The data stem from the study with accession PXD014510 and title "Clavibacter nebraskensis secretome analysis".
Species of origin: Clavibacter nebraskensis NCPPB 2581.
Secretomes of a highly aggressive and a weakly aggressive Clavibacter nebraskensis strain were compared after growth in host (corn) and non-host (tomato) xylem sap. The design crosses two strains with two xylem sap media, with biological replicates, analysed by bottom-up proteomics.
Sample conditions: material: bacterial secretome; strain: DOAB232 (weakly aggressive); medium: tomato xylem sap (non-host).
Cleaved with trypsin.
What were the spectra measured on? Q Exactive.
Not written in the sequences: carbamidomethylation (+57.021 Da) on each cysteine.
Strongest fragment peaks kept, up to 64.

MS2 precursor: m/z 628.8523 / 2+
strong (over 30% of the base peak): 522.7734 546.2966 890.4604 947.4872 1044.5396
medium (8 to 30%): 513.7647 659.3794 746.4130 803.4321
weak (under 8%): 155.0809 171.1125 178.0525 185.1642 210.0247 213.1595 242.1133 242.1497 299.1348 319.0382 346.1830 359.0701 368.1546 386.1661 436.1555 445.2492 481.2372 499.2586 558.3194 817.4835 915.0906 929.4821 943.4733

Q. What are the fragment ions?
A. y3 = 346.1830, y4 = 445.2492, y5 = 546.2966, y6 = 659.3794, y7 = 746.4130, y8 = 803.4321, y9 = 890.4604, y10 = 947.4872, y11 = 1044.5396, y11++ = 522.7734, b2 = 213.1595, y10-H2O = 929.4821, y11-H2O++ = 513.7647, a2 = 185.1642, internal-PG = 155.0809, internal-PGS = 242.1133, internal-PGSG = 299.1348, internal-PGSGS = 386.1661

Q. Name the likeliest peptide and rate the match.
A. LVPGSGSITVNGR
P(correct): 99%